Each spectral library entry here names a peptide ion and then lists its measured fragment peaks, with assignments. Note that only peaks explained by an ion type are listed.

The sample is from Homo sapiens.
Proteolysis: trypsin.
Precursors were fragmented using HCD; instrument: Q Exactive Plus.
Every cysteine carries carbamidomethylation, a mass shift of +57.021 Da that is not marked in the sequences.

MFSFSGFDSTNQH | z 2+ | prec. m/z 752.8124
104.053 27 immonium M
110.072 23 immonium H
120.081 78 immonium F
156.077 32 y1+
207.112 32 internal FS-CO
235.106 27 internal FS
243.109 6 internal NQ
251.122 100 a2+
266.125 5 y2-H2O+
279.116 40 b2+
348.137 21 b3-H2O+
366.148 32 b3+
381.151 7 y3-NH3+
398.177 7 y3+
586.251 24 y5+
701.288 13 y6+
905.373 26 y8+
992.402 40 y9+
1139.472 12 y10+
1226.514 29 y11+
Confidence: near certain

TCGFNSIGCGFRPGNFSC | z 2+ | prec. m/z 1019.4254
120.081 13 immonium F
133.044 13 immonium C(cam)
179.048 10 y1+
234.090 6 a2+
262.086 25 b2+
266.080 6 y2+
319.108 15 b3+
365.131 8 internal CGF
438.181 13 a4+
466.173 11 b4+
681.267 14 y6+
1041.455 26 y9+
1258.513 100 y11+
1357.578 23 b12+
1371.595 26 y12+
1458.612 13 y13+
1776.755 9 y16+
Confidence: near certain